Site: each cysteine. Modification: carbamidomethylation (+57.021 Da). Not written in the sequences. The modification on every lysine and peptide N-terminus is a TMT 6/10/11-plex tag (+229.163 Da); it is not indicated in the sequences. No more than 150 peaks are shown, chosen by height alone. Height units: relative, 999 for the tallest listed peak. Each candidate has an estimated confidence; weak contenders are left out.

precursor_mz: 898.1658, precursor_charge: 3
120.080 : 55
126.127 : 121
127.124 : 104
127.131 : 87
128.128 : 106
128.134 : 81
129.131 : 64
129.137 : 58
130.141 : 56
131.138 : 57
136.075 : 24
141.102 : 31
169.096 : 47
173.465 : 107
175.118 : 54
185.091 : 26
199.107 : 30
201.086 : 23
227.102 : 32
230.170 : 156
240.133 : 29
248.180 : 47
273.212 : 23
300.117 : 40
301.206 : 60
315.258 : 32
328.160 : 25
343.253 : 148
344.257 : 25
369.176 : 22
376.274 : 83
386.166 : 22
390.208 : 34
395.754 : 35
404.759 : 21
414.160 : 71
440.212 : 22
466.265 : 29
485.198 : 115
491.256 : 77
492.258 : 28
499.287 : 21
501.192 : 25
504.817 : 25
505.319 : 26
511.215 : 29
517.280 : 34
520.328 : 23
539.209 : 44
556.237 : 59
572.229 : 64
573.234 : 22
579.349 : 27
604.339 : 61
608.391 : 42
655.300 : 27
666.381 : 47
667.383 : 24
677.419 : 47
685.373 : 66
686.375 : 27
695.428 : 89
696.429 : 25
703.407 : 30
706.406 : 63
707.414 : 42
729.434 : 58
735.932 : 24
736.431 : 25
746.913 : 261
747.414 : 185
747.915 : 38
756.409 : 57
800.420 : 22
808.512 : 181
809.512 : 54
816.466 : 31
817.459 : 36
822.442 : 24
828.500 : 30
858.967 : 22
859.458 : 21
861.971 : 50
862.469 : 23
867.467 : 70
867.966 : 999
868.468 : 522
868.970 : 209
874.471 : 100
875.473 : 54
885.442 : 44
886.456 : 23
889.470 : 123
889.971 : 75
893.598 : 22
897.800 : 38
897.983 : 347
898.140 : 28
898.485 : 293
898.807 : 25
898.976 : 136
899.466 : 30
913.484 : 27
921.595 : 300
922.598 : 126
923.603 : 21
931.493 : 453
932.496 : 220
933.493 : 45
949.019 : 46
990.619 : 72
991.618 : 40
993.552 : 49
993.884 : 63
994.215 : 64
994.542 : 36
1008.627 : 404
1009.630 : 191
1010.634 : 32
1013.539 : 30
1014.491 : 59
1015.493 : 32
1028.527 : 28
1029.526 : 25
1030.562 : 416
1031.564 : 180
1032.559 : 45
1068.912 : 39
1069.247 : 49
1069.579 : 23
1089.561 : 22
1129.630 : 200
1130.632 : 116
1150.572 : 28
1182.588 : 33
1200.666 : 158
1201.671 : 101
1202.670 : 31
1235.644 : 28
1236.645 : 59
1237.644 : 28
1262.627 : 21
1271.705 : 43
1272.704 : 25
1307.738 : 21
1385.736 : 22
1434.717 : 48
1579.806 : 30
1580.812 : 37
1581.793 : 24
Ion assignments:
175.118 y1
390.208 y3
491.256 y4
604.339 y5
703.407 y6
817.459 y7
874.471 y8
931.493 y9
1030.562 y10
1129.630 y11
1200.666 y12
1271.705 y13
1385.736 y14
886.456 y18²⁺
343.253 b1
608.391 b4
695.428 b5
808.512 b6
921.595 b7
1008.627 b8
1307.738 b11
800.420 y7-NH3
913.484 y9-H2O
1013.539 y10-NH3
677.419 b5-H2O
990.619 b8-H2O
315.258 a1
893.598 a7
141.102 internal PA-CO
169.096 internal PA
185.091 internal SP
300.117 internal PSD
328.160 internal VGGN
414.160 internal PSDN
466.265 internal PPASL
485.198 internal PSDNA
556.237 internal PSDNAA
579.349 internal PPASLL
230.170 tag ion
126.127 tag reporter
127.124 tag reporter
127.131 tag reporter
128.128 tag reporter
128.134 tag reporter
129.131 tag reporter
129.137 tag reporter
130.141 tag reporter
131.138 tag reporter
344.257 b1+i
492.258 y4+i
696.429 b5+i
809.512 b6+i
875.473 y8+i
922.598 b7+i
923.603 b7+2i
932.496 y9+i
933.493 y9+2i
991.618 b8-H2O+i
1009.630 b8+i
1010.634 b8+2i
1031.564 y10+i
1032.559 y10+2i
1130.632 y11+i
1201.671 y12+i
1202.670 y12+2i
1272.704 y13+i
Likeliest peptide: IPPASLLSPSDNAAVVGGNVLTSQR (prob. 99%)
Modifications: only the fixed ones
Calculated monoisotopic mass: 2691.4758 Da
Mass error: -0.1 ppm
Matched intensity: 50%
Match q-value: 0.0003
From protein: Putative oxysterol binding protein (CTHT_0051110, G0SDA8)
Position in protein: 2126-2150
Neutral mass: 2691.476 Da

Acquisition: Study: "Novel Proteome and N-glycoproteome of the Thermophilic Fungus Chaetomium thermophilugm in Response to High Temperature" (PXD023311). The specimen is from Thermochaetoides thermophila. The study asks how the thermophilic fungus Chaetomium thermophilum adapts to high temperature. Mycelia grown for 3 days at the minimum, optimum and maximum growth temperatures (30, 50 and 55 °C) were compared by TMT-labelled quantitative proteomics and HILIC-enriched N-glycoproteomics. Experimental condition: strain: CGMCC 3.17990; material: mycelium; medium: CCM medium; time: 3 days growth; temperature: 30, 50 and 55 °C mixed in one TMT set; fraction: 4. Peptides were produced with trypsin as the protease. MS2 spectra: HCD, acquired on Q Exactive Plus.